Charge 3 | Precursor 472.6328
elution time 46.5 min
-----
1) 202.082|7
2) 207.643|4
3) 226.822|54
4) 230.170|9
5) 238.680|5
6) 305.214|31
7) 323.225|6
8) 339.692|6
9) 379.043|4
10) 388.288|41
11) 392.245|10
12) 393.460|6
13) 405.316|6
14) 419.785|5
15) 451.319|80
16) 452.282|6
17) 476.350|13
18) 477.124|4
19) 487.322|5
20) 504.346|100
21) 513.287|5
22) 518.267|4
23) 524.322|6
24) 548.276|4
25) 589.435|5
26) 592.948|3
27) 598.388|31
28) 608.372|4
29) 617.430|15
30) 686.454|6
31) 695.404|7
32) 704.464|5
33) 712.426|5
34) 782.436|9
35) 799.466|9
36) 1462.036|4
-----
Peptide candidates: {"K[TMTpro]AISNFK[TMTpro]": "low, 55%", "[TMTpro]-KAISNFK[TMTpro]": "very low, 35%"}
Taxon: Bdellovibrio bacteriovorus | Measured neutral mass: 1414.877 Da
Assignments for the first candidate:
202.082 SN internal
305.214 cleaved tag
405.316 a1
451.319 y1
476.350 a2
487.322 b2-NH3
504.346 b2
589.435 a3
598.388 y2
617.430 b3
686.454 b4-H2O
695.404 y3-NH3
704.464 b4
712.426 y3
782.436 y4-NH3
799.466 y4

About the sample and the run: Proteolysis: trypsin. The mass spectrometer was Orbitrap Fusion Lumos.